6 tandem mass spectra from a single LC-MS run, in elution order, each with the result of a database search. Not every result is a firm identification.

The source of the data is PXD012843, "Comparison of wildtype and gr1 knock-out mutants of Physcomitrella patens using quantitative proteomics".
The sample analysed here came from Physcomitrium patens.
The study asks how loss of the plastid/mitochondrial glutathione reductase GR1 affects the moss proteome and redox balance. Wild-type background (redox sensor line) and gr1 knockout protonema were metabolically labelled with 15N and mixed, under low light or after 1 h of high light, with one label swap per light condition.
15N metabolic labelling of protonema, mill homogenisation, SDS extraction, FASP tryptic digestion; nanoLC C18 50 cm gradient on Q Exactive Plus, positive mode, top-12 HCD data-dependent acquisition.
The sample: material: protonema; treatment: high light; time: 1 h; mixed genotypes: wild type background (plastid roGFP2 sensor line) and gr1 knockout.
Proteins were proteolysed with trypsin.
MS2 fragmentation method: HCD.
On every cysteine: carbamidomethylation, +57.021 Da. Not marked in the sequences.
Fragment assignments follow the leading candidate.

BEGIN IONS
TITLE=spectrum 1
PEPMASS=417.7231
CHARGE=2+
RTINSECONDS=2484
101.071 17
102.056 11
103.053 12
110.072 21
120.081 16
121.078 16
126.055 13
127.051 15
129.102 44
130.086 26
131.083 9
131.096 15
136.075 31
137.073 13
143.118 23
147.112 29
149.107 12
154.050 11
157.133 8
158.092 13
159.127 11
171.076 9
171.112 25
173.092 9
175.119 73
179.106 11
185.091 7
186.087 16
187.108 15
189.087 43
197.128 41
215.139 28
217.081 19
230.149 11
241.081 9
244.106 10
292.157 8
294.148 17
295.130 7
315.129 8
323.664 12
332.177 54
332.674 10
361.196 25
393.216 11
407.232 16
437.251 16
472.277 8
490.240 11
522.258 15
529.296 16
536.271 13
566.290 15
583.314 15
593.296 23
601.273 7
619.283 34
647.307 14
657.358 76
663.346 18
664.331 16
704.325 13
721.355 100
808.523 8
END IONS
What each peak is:
m/z 147.112: y1 +K
m/z 294.148: y2 +M[Oxidation]
m/z 407.232: y3 +L
m/z 536.271: y4 +E
m/z 664.331: y5 +Q
m/z 332.674: y5^2
m/z 721.355: y6 +G
m/z 171.112: b2 +IG
m/z 129.102: y1-H2O
m/z 130.086: y1-NH3
m/z 230.149: y2-CH4SO
m/z 472.277: y4-CH4SO
m/z 647.307: y5-NH3
m/z 323.664: y5-H2O^2
m/z 657.358: y6-CH4SO
m/z 704.325: y6-NH3
m/z 143.118: a2
m/z 315.129: int(GQE)
m/z 101.071: imm(Q)
m/z 102.056: imm(E)
ID: IGQELM[Oxidation]K, 99%
Calculated mass: 833.4317 Da
Precursor mass error: -0.1 ppm
Neutral mass: 833.432 Da

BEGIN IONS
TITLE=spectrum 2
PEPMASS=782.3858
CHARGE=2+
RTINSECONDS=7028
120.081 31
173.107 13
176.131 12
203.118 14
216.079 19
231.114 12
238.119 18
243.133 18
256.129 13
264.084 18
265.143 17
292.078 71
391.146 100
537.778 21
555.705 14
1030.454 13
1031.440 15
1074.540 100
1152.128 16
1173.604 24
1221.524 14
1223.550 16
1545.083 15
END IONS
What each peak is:
m/z 1074.540: y11
m/z 537.778: y11^2
m/z 1173.604: y12 +V
m/z 292.078: b2 +CM
m/z 391.146: b3 +V
m/z 264.084: a2
m/z 231.114: int(MV)
ID: CMVVPSLSNDAATAK, 60%
Neutral mass: 1562.757 Da

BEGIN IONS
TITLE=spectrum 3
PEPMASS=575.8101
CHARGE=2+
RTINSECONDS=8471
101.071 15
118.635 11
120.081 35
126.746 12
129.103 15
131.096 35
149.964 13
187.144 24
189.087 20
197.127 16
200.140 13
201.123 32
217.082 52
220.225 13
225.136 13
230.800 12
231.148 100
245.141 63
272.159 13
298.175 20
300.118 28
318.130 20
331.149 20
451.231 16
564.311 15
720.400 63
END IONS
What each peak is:
m/z 451.231: y3 +FER
m/z 564.311: y4 +I
m/z 720.400: y6 +GV
m/z 217.082: b2 +TD
m/z 318.130: b3 +T
m/z 300.118: b3-H2O
m/z 189.087: a2
m/z 272.159: int(TLG)
m/z 120.081: imm(F)
ID: TDTLGVIFER, 99%
Calculated mass: 1149.6030 Da
Precursor mass error: +2.3 ppm
Neutral mass: 1149.606 Da

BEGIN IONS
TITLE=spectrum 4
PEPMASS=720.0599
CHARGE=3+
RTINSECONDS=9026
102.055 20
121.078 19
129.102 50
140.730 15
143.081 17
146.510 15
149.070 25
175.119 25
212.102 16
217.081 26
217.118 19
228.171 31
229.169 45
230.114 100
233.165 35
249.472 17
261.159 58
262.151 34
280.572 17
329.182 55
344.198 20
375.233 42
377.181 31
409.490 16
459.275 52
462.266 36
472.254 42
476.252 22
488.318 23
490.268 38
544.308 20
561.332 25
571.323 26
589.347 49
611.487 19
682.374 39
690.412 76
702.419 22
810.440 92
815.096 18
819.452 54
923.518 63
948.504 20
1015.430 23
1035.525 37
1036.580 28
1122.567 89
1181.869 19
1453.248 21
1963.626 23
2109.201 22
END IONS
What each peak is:
m/z 175.119: y1 +R
m/z 262.151: y2 +S
m/z 375.233: y3 +L
m/z 488.318: y4 +I
m/z 690.412: y6 +TT
m/z 819.452: y7 +E
m/z 948.504: y8 +E
m/z 1035.525: y9 +S
m/z 1122.567: y10 +S
m/z 143.081: b2 +AA
m/z 810.440: b8
m/z 923.518: b9 +I
m/z 462.266: b9^2
m/z 102.055: imm(E)
ID: AAVKPVDEILSSEETTILSR, 99%
Calculated mass: 2157.1529 Da
Precursor mass error: +2.3 ppm
Neutral mass: 2157.158 Da

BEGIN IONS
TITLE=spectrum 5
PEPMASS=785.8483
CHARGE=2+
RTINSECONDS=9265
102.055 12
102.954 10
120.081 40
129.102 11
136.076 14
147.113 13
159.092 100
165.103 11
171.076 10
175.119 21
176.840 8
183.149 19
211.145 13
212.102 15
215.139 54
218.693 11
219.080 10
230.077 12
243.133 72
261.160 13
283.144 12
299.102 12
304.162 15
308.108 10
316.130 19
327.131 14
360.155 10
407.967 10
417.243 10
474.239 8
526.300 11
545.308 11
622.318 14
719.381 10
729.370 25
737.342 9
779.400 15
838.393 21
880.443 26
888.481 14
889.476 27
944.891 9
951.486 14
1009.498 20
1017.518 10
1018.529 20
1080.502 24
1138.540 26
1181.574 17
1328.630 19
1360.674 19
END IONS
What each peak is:
m/z 175.119: y1 +R
m/z 304.162: y2 +E
m/z 417.243: y3 +L
m/z 545.308: y4 +Q
m/z 779.400: y6 +SF
m/z 880.443: y7 +T
m/z 1009.498: y8 +E
m/z 1138.540: y9 +E
m/z 219.080: a2
m/z 102.055: imm(E)
m/z 120.081: imm(F)
m/z 159.092: imm(W)
ID: DMWEETSFQLER, 99%
Calculated mass: 1569.6770 Da
Precursor mass error: +3.2 ppm
Neutral mass: 1569.682 Da
Looks chimeric with: IEFTEITDWSTTK, charge 2, m/z 785.89; its peaks: y1 147.113, b2 243.133, y5 622.318, y6 737.342, y7 838.393, y10 1181.574, y11 1328.630

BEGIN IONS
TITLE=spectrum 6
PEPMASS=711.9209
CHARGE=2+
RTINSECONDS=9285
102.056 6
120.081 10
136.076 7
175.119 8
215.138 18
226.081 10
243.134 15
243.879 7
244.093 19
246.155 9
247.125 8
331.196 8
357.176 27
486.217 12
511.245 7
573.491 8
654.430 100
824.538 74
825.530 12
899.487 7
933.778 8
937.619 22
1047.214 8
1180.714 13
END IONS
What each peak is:
m/z 175.119: y1 +R
m/z 246.155: y2 +A
m/z 654.430: y6
m/z 824.538: y8 +GI
m/z 937.619: y9 +L
m/z 1180.714: y11 +NE
m/z 243.134: b2 +LE
m/z 357.176: b3 +N
m/z 486.217: b4 +E
m/z 215.138: a2
m/z 226.081: int(EN-H2O)
m/z 244.093: int(EN)
m/z 102.056: imm(E)
ID: LENELGIPIVVAR, 99%
Calculated mass: 1421.8242 Da
Precursor mass error: +2.1 ppm
Neutral mass: 1421.827 Da